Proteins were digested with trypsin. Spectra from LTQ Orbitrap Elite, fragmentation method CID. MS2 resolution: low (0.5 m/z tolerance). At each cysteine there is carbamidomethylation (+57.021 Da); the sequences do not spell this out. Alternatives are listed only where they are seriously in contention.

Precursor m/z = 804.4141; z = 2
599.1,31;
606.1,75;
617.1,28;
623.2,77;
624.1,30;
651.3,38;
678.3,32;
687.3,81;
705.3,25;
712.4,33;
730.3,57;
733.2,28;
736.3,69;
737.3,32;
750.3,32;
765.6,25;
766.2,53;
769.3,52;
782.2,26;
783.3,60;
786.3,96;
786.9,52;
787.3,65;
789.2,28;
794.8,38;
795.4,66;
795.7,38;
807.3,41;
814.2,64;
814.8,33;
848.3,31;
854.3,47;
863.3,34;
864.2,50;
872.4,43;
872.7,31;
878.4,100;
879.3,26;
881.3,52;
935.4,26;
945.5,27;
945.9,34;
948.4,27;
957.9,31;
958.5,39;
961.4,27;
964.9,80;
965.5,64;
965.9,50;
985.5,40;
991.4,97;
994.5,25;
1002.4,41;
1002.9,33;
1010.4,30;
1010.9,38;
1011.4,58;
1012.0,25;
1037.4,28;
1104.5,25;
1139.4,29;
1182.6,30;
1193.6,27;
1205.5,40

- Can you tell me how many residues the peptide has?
  Peptide length = 15 residues.

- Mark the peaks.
  y5 (623.2); y6 +L (736.3); y7 +A (807.3); y8 +A (878.4); y9 +L (991.4); y10 +L (1104.5); y11 +T (1205.5); y13^2 +PA (687.3); b6 (617.1); b7 +L (730.3); b9 +AA (872.4); b10 +L (985.5); precursor-H2O^2 (795.4); y5+i (624.1); y6+i (737.3); y8+i (879.3)

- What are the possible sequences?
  {"M[Oxidation]SPATLLAALNNYGR": "firm, 99%"}

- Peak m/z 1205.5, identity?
  The peak at m/z 1205.5 is y11: the last 11 residues (TLLAALNNYGR), charge 1+.